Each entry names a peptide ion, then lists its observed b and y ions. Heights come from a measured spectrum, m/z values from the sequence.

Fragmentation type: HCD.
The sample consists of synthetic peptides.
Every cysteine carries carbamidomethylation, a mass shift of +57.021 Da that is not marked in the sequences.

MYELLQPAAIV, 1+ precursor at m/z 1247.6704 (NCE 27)
231.170 30 y2
295.111 200 b2
424.154 589 b3
470.297 999 y5
537.238 729 b4
598.356 190 y6
650.322 539 b5
778.380 509 b6
946.470 80 b8
1017.507 270 b9
1130.591 130 b10

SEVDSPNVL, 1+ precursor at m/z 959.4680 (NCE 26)
217.082 40 b2
442.266 999 y4
518.209 110 b5
529.298 130 y5
729.305 170 b7
743.393 70 y7
828.373 709 b8

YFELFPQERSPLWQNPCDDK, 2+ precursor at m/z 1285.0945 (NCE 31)
147.113 40 y1
262.140 200 y2
311.139 250 b2
377.167 90 y3
440.182 500 b3
537.197 50 y4
553.266 260 b4
634.250 999 y5
700.334 70 b5
748.293 390 y6
876.352 120 y7
935.431 420 y15++
1008.965 160 y16++
1054.488 20 b8
1062.431 130 y8
1065.507 110 y17++
1130.029 60 y18++
1154.528 40 b18++
1203.563 40 y19++
1210.589 50 b9
1272.568 80 y10
1297.621 70 b10
1359.600 30 y11
1507.758 90 b12
1515.701 30 y12
1693.837 40 b13
1821.896 20 b14
1869.855 50 y15
1935.939 30 b15

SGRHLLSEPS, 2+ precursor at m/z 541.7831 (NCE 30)
106.050 20 y1
203.103 999 y2
301.162 20 b3
332.145 10 y3
332.698 60 b6++
376.214 70 b7++
438.221 20 b4
440.735 180 b8++
489.262 80 b9++
498.267 10 y9++
551.305 80 b5
664.389 180 b6
751.421 80 b7
880.464 699 b8

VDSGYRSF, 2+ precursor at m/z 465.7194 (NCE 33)
166.086 50 y1
215.103 240 b2
253.118 20 y2
409.219 50 y3
572.283 110 y4
629.304 210 y5
716.336 999 y6
831.363 749 y7

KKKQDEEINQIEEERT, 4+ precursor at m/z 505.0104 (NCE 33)
120.066 50 y1
129.102 180 b2++
257.197 40 b2
276.167 150 y2
314.692 20 b5++
371.868 120 b9+++
379.214 30 b6++
385.292 20 b3
388.693 20 y6++
405.209 300 y3
414.554 40 b10+++
443.735 390 b7++
452.249 10 b11+++
500.277 480 b8++
534.252 440 y4
557.299 669 b9++
621.328 689 b10++
628.378 20 b5
663.294 999 y5
677.870 30 b11++
757.420 20 b6
776.378 100 y6
886.463 40 b7
999.547 30 b8

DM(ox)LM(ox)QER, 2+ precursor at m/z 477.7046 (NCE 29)
175.119 260 y1
263.070 719 b2
304.162 120 y2
346.673 110 y5++
376.154 170 b3
420.191 50 y6++
432.220 380 y3
523.189 20 b4
579.255 659 y4
692.340 999 y5

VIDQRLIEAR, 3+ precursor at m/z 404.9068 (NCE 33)
175.119 190 y1
213.160 40 b2
246.156 380 y2
363.219 10 b6++
375.199 70 y3
379.238 20 y6++
443.267 999 y7++
488.283 80 y4
500.780 450 y8++
557.322 320 y9++
601.367 120 y5

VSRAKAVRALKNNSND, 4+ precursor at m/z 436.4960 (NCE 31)
134.045 457 y1
187.108 34 b2
248.088 102 y2
271.674 51 b5++
307.193 68 b6++
343.209 34 b3
351.561 68 b10+++
394.259 34 b11+++
414.246 68 b4
434.777 51 b8++
470.296 305 b9++
499.299 372 b14+++
519.625 51 y14+++
526.838 305 b10++
542.341 102 b5
548.636 999 y15+++
590.885 119 b11++
601.318 135 y11++
613.378 51 b6
647.907 135 b12++
704.928 51 b13++

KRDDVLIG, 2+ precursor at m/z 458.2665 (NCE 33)
189.123 230 y2
258.132 40 b4++
285.203 10 b2
307.666 50 b5++
364.208 150 b6++
400.230 10 b3
420.751 20 b7++
515.257 240 b4
614.326 370 b5
727.410 999 b6

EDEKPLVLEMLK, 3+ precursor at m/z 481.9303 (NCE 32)
147.113 300 y1
245.077 30 b2
260.197 340 y2
317.186 100 y5++
366.720 10 y6++
374.119 20 b3
391.237 410 y3
471.788 60 y8++
520.280 609 y4
535.836 30 y9++
599.267 20 b5
633.364 999 y5
657.870 20 y11++
712.351 70 b6
732.432 250 y6
811.420 50 b7
845.516 40 y7
942.569 140 y8

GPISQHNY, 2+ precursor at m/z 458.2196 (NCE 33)
155.081 999 b2
182.081 130 y1
268.166 50 b3
296.124 80 y2
355.198 30 b4
429.709 80 y7++
433.183 559 y3
561.242 40 y4
620.315 30 b6
648.274 519 y5
761.358 240 y6